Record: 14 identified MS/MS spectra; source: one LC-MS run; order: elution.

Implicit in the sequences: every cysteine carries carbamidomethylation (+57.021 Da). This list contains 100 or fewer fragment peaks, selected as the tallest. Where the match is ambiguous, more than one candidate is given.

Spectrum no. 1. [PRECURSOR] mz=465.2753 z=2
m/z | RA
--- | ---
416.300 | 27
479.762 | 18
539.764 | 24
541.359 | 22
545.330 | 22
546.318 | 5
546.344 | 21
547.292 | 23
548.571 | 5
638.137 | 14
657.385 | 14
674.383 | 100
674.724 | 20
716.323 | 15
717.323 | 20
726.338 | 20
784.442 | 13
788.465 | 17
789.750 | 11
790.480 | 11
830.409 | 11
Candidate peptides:
#1 AAIEELRK, 0.90
Peak labels:
y3: 416.300
y4: 545.330
y5: 674.383

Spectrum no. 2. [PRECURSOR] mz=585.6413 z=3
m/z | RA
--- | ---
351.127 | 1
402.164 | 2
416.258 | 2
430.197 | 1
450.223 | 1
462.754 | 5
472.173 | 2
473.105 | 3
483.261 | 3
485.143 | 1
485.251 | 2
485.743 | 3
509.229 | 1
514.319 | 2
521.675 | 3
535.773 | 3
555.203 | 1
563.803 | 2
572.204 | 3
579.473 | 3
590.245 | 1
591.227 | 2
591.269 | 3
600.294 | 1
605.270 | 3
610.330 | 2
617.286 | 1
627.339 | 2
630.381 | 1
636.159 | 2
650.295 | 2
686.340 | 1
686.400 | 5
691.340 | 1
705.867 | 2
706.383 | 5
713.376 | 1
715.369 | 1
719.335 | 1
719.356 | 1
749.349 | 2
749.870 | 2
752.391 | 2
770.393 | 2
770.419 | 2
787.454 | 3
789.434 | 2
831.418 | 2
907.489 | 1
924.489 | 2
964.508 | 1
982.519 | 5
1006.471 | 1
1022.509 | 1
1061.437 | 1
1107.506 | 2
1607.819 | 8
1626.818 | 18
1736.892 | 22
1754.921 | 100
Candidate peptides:
#1 KSETGNTIHTGNVQLR, 0.99
Peak labels:
y3: 416.258
y6: 686.400
y7: 787.454
y8: 924.489
y8(2+): 462.754
y13(2+): 705.867
y14(2+): 770.393
y15: 1626.818
b6: 617.286
b8: 831.418
y7-NH3: 770.419
y8-NH3: 907.489

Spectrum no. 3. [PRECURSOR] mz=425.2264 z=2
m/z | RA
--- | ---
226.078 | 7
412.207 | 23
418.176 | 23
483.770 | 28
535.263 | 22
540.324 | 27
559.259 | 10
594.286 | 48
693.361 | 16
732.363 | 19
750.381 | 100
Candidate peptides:
#1 VGVSWSSK, 0.90
Peak labels:
y5: 594.286
y6: 693.361
y7: 750.381
y7-H2O: 732.363

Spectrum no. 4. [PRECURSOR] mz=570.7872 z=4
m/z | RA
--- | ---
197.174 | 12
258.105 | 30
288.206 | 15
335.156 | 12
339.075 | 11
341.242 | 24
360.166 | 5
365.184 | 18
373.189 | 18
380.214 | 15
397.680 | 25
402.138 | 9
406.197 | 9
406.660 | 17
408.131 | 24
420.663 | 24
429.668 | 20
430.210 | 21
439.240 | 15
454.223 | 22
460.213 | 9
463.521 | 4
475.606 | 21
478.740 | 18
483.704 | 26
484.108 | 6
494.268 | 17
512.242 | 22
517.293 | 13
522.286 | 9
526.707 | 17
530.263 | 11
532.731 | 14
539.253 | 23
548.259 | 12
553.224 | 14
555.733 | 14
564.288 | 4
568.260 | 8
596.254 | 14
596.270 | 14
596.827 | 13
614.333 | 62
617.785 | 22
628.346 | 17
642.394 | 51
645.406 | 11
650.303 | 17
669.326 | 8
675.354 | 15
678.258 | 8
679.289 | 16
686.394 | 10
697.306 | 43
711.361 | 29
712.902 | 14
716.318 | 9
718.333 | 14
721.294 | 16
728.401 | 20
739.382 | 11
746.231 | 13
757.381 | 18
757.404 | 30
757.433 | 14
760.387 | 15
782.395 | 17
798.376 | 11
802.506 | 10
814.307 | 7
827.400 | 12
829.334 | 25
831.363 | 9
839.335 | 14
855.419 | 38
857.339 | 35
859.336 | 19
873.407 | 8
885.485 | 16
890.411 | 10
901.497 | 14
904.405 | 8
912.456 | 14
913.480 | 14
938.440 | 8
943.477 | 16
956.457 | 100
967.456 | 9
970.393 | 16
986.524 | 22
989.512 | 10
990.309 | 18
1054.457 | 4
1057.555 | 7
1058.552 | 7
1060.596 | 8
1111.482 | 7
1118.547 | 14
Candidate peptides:
#1 ACHLNTCPVGIATQDPELRK, 0.90
Peak labels:
y5: 642.394
y6: 757.433
y7: 885.485
y8: 986.524
y9: 1057.555
y11(2+): 614.333
b5: 596.254
b6: 697.306
b7: 857.339
b6-H2O: 679.289
b7-H2O: 839.335
b7-NH3(2+): 420.663
y9 13C: 1058.552

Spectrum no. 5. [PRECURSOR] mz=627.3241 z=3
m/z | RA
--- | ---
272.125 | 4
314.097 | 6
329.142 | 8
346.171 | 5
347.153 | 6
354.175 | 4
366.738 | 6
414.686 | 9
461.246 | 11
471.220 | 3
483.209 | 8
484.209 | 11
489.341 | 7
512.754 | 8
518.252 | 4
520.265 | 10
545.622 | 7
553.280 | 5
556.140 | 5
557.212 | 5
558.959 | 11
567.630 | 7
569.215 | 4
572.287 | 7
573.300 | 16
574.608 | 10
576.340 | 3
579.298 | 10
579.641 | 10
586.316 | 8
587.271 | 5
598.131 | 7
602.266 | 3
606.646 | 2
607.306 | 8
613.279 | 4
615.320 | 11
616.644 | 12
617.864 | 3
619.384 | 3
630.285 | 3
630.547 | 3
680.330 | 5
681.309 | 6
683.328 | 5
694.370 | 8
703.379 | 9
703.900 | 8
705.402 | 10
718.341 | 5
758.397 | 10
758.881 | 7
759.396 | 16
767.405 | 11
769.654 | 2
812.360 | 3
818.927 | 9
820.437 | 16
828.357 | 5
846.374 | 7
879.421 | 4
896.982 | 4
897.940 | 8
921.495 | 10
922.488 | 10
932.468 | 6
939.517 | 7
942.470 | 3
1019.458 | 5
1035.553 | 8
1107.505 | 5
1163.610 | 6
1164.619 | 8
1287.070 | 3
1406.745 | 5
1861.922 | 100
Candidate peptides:
#1 SGTTQEIEITDSELTKK, 0.99
Peak labels:
y4: 489.341
y6: 705.402
y7: 820.437
y8: 921.495
y8(2+): 461.246
y10: 1163.610
y12(2+): 703.379
y13(2+): 767.405
y14(3+): 545.622
y15(3+): 579.298
b4: 347.153
b8: 846.374
y10-H2O(2+): 573.300
y12-H2O(2+): 694.370
y13-H2O(2+): 758.397
y13-NH3(2+): 758.881
b4-H2O: 329.142
y10 13C: 1164.619

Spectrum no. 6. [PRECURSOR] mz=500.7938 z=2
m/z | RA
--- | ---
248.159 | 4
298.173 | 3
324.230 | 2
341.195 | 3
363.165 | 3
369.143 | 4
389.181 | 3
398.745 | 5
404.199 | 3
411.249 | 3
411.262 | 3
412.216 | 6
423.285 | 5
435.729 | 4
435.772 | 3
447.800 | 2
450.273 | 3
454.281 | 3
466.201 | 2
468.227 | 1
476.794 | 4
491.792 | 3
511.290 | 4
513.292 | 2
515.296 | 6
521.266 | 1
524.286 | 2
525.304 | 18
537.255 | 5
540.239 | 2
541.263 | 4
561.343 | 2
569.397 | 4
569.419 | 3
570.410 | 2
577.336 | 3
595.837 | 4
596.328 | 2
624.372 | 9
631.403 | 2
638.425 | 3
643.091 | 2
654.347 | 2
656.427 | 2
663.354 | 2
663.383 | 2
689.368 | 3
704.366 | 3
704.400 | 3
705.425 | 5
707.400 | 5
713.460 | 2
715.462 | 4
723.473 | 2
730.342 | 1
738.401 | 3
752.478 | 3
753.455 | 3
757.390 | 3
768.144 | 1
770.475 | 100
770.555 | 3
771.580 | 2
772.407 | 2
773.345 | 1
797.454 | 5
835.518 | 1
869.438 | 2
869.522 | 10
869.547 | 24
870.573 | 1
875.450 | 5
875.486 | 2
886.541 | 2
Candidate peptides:
#1 MVGGSPLIVK, 0.99
Peak labels:
y5: 569.397
y6: 656.427
y7: 713.460
y8: 770.475
y9: 869.547
y6-H2O: 638.425
y8-H2O: 752.478
y8-NH3: 753.455
precursor-H2O(2+): 491.792
internal SPL: 298.173
internal SPLI: 411.262

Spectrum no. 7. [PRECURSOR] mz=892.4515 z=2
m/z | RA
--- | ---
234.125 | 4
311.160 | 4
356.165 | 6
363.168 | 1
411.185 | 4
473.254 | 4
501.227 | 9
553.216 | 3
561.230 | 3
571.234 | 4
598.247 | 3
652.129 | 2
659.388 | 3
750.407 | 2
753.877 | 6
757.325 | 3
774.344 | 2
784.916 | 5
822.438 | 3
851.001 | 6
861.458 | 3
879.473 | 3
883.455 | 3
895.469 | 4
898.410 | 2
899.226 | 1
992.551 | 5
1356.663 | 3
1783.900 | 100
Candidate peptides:
#1 SEVNASGFLGYRGDIAK, 0.90
Peak labels:
y6: 659.388
y7: 822.438
y8: 879.473
y9: 992.551
b5: 501.227
y8-H2O: 861.458
b6-NH3: 571.234
b8-H2O: 774.344
precursor-H2O(2+): 883.455
precursor: 1783.900

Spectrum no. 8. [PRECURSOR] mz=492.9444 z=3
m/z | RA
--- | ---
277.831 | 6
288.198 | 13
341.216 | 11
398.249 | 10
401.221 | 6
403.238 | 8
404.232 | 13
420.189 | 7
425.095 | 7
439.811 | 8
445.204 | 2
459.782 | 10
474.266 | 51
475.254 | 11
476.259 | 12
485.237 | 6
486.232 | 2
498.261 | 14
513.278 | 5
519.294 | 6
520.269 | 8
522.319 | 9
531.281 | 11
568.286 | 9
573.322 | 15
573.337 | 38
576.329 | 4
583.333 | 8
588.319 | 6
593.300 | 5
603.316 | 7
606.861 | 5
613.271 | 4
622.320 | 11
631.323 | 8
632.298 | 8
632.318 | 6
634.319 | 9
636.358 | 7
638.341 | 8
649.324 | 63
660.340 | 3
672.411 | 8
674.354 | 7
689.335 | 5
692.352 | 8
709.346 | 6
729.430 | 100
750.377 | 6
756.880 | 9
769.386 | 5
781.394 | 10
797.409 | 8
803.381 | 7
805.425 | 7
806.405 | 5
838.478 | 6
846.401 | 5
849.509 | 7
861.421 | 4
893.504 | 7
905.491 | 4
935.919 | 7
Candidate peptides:
#1 KTTGFNVGVVADLR, 0.99
Peak labels:
y2: 288.198
y3: 403.238
y4: 474.266
y5: 573.337
y6: 672.411
y7: 729.430
b6: 649.324
b8: 805.425
b6-H2O: 631.323
b6-NH3: 632.298
internal TGFN: 420.189

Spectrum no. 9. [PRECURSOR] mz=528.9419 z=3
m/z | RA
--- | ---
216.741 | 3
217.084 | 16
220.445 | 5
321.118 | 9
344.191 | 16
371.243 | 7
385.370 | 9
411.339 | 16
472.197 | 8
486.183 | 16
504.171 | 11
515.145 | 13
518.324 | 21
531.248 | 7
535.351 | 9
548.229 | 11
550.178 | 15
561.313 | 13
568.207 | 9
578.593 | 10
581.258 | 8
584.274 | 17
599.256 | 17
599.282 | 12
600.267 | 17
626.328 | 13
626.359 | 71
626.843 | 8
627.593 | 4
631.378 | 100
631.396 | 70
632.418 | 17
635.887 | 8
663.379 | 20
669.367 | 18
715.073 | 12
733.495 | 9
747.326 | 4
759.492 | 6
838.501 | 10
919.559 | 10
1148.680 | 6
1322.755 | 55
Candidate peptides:
#1 DM(ox)ASELYKPFVIR, 0.90
Peak labels:
y5: 631.396
y6: 759.492
y8(2+): 518.324
y10(2+): 626.359
y11: 1322.755
b5-CH4SO: 486.183

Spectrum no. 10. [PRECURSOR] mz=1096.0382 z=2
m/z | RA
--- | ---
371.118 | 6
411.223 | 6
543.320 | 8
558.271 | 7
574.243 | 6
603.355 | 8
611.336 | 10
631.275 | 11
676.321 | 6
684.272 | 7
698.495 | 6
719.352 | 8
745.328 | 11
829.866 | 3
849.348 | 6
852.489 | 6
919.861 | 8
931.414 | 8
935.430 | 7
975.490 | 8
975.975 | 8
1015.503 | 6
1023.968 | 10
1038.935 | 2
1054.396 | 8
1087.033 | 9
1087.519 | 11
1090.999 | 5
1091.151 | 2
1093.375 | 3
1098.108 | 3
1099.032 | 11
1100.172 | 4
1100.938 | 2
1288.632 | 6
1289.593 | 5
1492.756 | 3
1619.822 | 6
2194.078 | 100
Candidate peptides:
#1 NKSEDKNDFFNGALSLTYK, 0.90
Peak labels:
y3: 411.223
y5: 611.336
y8: 852.489
b5: 574.243
b8: 931.414
precursor-H2O(2+): 1087.033
precursor-NH3(2+): 1087.519

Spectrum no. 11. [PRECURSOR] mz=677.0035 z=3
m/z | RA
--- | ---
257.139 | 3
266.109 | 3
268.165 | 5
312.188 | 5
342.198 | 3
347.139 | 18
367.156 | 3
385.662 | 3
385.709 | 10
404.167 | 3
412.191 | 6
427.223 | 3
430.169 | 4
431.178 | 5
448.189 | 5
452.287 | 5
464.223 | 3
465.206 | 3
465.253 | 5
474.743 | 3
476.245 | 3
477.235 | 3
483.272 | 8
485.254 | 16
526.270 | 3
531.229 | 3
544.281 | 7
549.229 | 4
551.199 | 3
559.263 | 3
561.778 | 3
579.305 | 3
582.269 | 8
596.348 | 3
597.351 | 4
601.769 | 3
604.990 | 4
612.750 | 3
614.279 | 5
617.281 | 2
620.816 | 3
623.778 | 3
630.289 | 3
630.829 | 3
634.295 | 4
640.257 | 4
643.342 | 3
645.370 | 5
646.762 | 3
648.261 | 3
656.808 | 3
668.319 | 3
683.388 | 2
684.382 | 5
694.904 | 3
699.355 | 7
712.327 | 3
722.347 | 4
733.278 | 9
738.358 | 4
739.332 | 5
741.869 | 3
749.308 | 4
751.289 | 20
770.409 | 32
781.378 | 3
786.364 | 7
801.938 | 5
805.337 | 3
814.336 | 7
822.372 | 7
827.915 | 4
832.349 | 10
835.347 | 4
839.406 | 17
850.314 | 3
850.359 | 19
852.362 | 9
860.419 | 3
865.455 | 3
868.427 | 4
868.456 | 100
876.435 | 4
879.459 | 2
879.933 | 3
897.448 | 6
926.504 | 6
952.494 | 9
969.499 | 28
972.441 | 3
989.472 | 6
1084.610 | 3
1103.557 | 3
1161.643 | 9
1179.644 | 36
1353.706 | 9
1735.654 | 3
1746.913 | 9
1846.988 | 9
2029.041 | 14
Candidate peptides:
#1 M(ox)AQTTSDVPITPAGVYSFK, 0.99
Peak labels:
y4: 544.281
y5: 643.342
y8: 868.456
y9: 969.499
y9(2+): 485.254
y11: 1179.644
b3: 347.139
b4: 448.189
b5: 549.229
b7: 751.289
b8: 850.359
y4-H2O: 526.270
y9-H2O(2+): 476.245
y11-H2O: 1161.643
y17-NH3(2+): 897.448
b4-H2O: 430.169
b5-H2O: 531.229
b7-H2O: 733.278
b8-CH4SO: 786.364
b8-H2O: 832.349
Apparently also in the isolation window: LTSTITGVEMFR, 2+, precursor 677.85. Ions: y4 582.269, y6 738.358, y7 839.406, y8 952.494

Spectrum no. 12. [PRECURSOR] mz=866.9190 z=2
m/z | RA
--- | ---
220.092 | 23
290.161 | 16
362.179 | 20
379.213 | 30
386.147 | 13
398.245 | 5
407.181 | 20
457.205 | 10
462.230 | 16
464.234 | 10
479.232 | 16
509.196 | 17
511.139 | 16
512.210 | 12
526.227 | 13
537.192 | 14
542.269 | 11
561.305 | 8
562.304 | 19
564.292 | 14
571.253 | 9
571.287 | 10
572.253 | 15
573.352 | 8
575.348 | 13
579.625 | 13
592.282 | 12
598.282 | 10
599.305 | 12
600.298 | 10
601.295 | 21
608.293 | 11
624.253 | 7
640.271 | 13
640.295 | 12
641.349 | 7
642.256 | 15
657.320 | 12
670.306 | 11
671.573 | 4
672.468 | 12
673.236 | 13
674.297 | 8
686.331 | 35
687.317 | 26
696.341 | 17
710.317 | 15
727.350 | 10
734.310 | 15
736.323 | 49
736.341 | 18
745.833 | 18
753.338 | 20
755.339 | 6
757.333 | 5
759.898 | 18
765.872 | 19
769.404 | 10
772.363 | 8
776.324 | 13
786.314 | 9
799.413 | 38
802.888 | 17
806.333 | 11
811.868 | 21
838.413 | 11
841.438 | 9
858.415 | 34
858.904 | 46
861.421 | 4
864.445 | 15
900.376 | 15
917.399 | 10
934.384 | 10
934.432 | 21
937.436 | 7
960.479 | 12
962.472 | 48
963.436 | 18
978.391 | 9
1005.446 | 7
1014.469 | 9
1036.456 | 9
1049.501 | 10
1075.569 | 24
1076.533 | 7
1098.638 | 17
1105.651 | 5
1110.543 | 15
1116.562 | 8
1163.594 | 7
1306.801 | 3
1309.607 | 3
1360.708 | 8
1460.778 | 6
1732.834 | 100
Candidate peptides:
#1 LNDNNSLYLSGYFGR, 0.99
Peak labels:
y3: 379.213
y4: 542.269
y5: 599.305
y6: 686.331
y7: 799.413
y8: 962.472
y9: 1075.569
b4: 457.205
b5: 571.253
b8: 934.432
y3-NH3: 362.179
y12-NH3(2+): 687.317
b6-H2O: 640.271
b8-NH3: 917.399
b10-H2O: 1116.562
precursor-NH3(2+): 858.415
precursor: 1732.834

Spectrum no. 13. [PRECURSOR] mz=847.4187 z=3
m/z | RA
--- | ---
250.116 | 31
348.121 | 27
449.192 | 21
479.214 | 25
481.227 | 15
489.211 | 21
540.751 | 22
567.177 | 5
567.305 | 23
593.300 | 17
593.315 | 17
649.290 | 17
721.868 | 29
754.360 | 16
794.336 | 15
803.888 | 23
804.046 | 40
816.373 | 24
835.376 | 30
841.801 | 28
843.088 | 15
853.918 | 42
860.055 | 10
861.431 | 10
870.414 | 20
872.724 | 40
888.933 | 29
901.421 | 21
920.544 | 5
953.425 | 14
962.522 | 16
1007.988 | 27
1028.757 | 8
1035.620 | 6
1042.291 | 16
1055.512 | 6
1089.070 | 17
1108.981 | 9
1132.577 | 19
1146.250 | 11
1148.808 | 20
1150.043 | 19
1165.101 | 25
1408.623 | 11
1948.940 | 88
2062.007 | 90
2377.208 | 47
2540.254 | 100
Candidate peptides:
#1 YSDLINQTYYFPQEEFKLNK, 0.90
Peak labels:
y11(2+): 721.868
y13(2+): 853.918
y15: 1948.940
y16: 2062.007
y19: 2377.208
b4: 479.214
b11: 1408.623
b3-H2O: 348.121
b7-H2O: 816.373

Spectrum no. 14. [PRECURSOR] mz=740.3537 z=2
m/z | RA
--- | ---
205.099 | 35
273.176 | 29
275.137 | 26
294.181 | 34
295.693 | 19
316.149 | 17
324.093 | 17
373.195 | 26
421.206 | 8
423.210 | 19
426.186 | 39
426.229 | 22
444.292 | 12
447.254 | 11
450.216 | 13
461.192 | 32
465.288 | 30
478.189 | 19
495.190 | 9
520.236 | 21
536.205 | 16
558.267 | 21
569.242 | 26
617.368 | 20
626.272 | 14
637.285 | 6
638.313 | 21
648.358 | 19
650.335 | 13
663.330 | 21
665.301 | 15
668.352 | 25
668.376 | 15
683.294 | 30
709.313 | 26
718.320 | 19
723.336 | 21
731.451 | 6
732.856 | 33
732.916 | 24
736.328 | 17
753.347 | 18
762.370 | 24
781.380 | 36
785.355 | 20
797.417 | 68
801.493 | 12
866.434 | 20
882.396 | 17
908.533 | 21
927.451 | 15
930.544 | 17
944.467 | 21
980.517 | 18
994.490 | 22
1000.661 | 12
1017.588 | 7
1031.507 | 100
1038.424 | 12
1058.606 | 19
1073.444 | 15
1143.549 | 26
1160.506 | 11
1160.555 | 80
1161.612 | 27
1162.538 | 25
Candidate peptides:
#1 GYVESFMQLMFK, 0.90
Peak labels:
y2: 294.181
y6: 797.417
y7: 944.467
y8: 1031.507
y9: 1160.555
b6: 683.294
y7-NH3: 927.451
b6-H2O: 665.301
internal VES: 316.149
internal ESFM: 495.190

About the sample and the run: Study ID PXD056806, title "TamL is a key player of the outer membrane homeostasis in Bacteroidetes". Derived from Flavobacterium johnsoniae. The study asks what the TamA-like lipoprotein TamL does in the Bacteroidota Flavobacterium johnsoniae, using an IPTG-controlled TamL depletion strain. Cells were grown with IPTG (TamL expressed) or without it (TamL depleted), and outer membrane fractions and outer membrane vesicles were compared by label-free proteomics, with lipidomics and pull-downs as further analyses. Conditions of this sample: medium: CYE medium. Digestion protease: trypsin. The experiment used timsTOF Pro as its mass spectrometer.